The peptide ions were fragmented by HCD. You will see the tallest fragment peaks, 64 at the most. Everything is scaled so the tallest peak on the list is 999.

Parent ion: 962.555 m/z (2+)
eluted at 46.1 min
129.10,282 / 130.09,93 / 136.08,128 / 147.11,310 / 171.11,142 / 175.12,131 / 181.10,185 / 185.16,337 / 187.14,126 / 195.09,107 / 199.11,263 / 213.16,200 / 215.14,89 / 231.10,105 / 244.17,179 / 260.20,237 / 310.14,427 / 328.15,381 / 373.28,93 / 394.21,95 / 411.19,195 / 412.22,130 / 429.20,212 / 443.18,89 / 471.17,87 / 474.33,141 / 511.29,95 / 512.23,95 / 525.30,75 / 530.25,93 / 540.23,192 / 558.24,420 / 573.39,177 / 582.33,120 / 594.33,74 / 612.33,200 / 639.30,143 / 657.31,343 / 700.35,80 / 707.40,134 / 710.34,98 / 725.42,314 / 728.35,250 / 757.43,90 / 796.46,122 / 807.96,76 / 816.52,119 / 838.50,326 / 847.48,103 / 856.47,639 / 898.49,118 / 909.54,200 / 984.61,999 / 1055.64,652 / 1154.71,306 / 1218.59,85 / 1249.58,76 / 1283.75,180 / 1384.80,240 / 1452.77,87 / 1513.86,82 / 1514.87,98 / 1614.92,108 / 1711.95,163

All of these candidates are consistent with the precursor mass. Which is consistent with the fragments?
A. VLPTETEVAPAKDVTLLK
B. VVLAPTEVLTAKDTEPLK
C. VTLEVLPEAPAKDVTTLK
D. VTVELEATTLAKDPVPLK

Option: A; peptide: VLPTETEVAPAKDVTLLK. Tally of matched b and y ions: 17 for A, 2 for B, 2 for C and 2 for D.

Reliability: 99%
Ion assignments: 129.10 -> y1-H2O; 130.09 -> y1-NH3; 147.11 -> y1; 171.11 -> VA internal; 181.10 -> PT-H2O internal; 185.16 -> a2; 187.14 -> TL-CO internal; 199.11 -> PT internal; 213.16 -> b2; 215.14 -> TL internal; 231.10 -> TE internal; 260.20 -> y2; 310.14 -> PTE-H2O internal; 328.15 -> PTE internal; 373.28 -> y3; 412.22 -> PAKD internal; 429.20 -> PTET internal; 474.33 -> y4; 511.29 -> PAKDV internal; 558.24 -> PTETE internal; 573.39 -> y5; 612.33 -> PAKDVT internal; 657.31 -> PTETEV internal; 757.43 -> y14++; 807.96 -> y15++; 816.52 -> y7; 847.48 -> y16-H2O++; 856.47 -> y16++; 984.61 -> y9; 1055.64 -> y10; 1154.71 -> y11; 1283.75 -> y12; 1384.80 -> y13; 1513.86 -> y14; 1514.87 -> y14 13C; 1711.95 -> y16